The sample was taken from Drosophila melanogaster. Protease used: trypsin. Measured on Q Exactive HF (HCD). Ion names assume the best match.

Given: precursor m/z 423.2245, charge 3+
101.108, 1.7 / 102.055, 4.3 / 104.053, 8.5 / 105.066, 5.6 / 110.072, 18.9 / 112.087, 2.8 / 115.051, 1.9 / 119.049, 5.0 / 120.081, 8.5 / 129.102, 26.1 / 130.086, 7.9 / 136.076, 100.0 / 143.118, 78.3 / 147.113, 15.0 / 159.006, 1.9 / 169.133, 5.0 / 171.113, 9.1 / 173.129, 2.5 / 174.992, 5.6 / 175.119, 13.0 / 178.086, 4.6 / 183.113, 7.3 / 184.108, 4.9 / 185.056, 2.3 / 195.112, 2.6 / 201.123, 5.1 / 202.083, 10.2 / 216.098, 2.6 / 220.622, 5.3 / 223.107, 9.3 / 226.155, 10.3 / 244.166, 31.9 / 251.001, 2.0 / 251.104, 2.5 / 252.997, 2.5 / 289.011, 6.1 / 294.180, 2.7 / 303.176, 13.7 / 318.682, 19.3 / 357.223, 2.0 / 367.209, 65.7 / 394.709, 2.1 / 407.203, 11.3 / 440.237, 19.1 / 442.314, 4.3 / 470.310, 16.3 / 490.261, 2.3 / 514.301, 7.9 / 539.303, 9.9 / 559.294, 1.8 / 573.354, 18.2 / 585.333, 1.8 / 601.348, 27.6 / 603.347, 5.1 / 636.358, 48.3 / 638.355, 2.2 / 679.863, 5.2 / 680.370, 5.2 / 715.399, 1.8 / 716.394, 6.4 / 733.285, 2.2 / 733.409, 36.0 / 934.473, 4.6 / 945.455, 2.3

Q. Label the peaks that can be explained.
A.
  175.119 y1 +R
  303.176 y3 +GA
  440.237 y4 +H
  220.622 y4²⁺
  539.303 y5 +V
  636.358 y6 +P
  318.682 y6²⁺
  733.409 y7 +P
  367.209 y7²⁺
  171.113 b2 +GL
  143.118 a2
  195.112 int PP
  202.083 int SN
  223.107 int YS-CO
  251.104 int YS
  294.180 int PPV
  559.294 int PPVHGA
  110.072 H immonium
  112.087 R-NH3 immonium
  136.076 Y immonium

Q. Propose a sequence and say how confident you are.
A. GLYSNPPVHGAR
Probability correct: 99%

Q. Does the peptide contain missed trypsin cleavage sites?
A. It has none.

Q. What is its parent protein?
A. Aspartate aminotransferase (Got2-RA, H5V866), residues 316 to 327 (not unique: other genes encoding it, 1).

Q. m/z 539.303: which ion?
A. mz=539.303; ion=y5; description=the last 5 residues (VHGAR), charge 1+

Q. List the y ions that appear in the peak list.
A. y1, y3, y4, y5, y6 and y7.